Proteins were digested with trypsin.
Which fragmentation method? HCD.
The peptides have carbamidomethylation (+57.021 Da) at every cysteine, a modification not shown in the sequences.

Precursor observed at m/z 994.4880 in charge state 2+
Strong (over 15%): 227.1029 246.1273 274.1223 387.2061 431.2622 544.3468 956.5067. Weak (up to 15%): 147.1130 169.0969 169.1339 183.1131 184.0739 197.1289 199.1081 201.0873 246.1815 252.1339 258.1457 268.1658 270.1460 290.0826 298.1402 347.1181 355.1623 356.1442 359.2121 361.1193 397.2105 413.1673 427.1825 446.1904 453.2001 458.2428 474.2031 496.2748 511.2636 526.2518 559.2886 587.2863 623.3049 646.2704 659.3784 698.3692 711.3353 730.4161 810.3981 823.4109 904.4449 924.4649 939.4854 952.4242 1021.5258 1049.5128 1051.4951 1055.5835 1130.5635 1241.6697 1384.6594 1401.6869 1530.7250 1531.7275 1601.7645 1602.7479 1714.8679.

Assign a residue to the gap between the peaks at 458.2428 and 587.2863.
The two peaks differ by 129.0435; this matches glutamate (E), residue mass 129.0426.

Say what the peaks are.
y1 +K at 147.1130, y2 +V at 246.1815, y4 +GQ at 431.2622, y5 +I at 544.3468, y6 +D at 659.3784, y7 +A at 730.4161, y9 +PE at 956.5067, y10 +V at 1055.5835, y12 +CW at 1401.6869, y13 +E at 1530.7250, y14 +A at 1601.7645, b2 +CL at 274.1223, b3 +I at 387.2061, b4 +A at 458.2428, b5 +E at 587.2863, y9-NH3 at 939.4854, y12-NH3 at 1384.6594, a2 at 246.1273, a3 at 359.2121, a5 at 559.2886, internal-VP-CO at 169.1339, internal-VP at 197.1289, internal-PE-CO at 199.1081, internal-AE at 201.0873, internal-PE at 227.1029, internal-EC at 290.0826, internal-PEA at 298.1402, internal-CW at 347.1181, internal-AEC at 361.1193, internal-VPEA at 397.2105, internal-PEAD at 413.1673, internal-IAEC at 474.2031, internal-PEADI at 526.2518, y13 isotope at 1531.7275

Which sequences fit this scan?
1. CLIAECWVPEADIGQVK (firm, 99%)

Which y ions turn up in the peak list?
y1, y2, y4, y5, y6, y7, y9, y10, y12, y13 and y14.

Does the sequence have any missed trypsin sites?
No missed sites.

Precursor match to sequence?
The error is +3.6 ppm, given a calculated m/z of 994.4844.

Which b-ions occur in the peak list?
b2, b3, b4 and b5.